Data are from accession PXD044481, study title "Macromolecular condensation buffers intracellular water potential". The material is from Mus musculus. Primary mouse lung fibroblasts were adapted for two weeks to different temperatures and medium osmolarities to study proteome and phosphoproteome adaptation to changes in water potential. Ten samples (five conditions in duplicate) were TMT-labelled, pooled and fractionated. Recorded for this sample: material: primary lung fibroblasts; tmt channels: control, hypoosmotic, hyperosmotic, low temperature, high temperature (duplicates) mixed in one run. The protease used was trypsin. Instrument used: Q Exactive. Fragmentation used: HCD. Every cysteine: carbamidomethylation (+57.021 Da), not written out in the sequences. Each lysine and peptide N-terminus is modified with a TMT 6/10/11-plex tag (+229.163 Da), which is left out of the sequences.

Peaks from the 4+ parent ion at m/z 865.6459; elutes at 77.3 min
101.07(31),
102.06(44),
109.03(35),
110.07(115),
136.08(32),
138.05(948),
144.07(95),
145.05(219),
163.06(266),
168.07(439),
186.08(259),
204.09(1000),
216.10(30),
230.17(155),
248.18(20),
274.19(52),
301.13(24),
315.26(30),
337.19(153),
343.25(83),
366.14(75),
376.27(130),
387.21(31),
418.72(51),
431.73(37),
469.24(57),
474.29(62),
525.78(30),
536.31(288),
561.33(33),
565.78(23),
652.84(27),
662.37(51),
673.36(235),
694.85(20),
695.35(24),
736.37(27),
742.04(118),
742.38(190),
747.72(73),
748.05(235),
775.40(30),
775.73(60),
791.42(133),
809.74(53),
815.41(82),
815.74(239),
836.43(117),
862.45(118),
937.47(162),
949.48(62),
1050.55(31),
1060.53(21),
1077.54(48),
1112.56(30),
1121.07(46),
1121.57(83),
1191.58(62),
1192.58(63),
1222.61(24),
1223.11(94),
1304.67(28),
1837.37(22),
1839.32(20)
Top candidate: LMSTEASQN[Glycan:HexNAc2Hex5]ITYHCK as its M+2 isotope
Confidence in the match: very likely
Modifications: an N-glycan of composition HexNAc2Hex5 on N9; Theoretical neutral mass: 3456.5564 Da; Intensity explained: 82%; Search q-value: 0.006; Protein: Collagen alpha-1(I) chain (Col1a1, P11087); Residues: 1346-1360; Neutral mass: 3458.554 Da (M+2 peak); Residues whose order the peaks leave open: none
Fragment matches:
101.07(31) <immonium Q>,
102.06(44) <immonium E>,
109.03(35) <n/a>,
110.07(115) <immonium H>,
136.08(32) <immonium Y>,
138.05(948) <ox HexNAc fragment>,
144.07(95) <ox HexNAc fragment>,
145.05(219) <n/a>,
163.06(266) <n/a>,
168.07(439) <ox HexNAc-2H2O>,
186.08(259) <ox HexNAc-H2O>,
204.09(1000) <ox HexNAc>,
216.10(30) <internal-SQ>,
230.17(155) <whole tag>,
248.18(20) <n/a>,
274.19(52) <n/a>,
301.13(24) <internal-YH>,
315.26(30) <a1>,
337.19(153) <y3^2+>,
343.25(83) <b1>,
366.14(75) <ox HexHexNAc>,
376.27(130) <y1>,
387.21(31) <n/a>,
418.72(51) <y4^2+>,
431.73(37) <n/a>,
469.24(57) <y5^2+>,
474.29(62) <b2>,
525.78(30) <y6^2+>,
536.31(288) <y2>,
561.33(33) <b3>,
565.78(23) <n/a>,
652.84(27) <n/a>,
662.37(51) <b4>,
673.36(235) <y3>,
694.85(20) <n/a>,
695.35(24) <n/a>,
736.37(27) <n/a>,
742.04(118) <n/a>,
742.38(190) <n/a>,
747.72(73) <Y0^3+>,
748.05(235) <Y0^3+ M+1>,
775.40(30) <n/a>,
775.73(60) <n/a>,
791.42(133) <b5>,
809.74(53) <n/a>,
815.41(82) <Y1^3+>,
815.74(239) <Y1^3+ M+1>,
836.43(117) <y4>,
862.45(118) <b6>,
937.47(162) <y5>,
949.48(62) <b7>,
1050.55(31) <y6>,
1060.53(21) <n/a>,
1077.54(48) <b8>,
1112.56(30) <n/a>,
1121.07(46) <Y0^2+>,
1121.57(83) <Y0^2+ M+1>,
1191.58(62) <b9>,
1192.58(63) <b9 M+1>,
1222.61(24) <Y1^2+>,
1223.11(94) <Y1^2+ M+1>,
1304.67(28) <b10>,
1837.37(22) <n/a>,
1839.32(20) <n/a>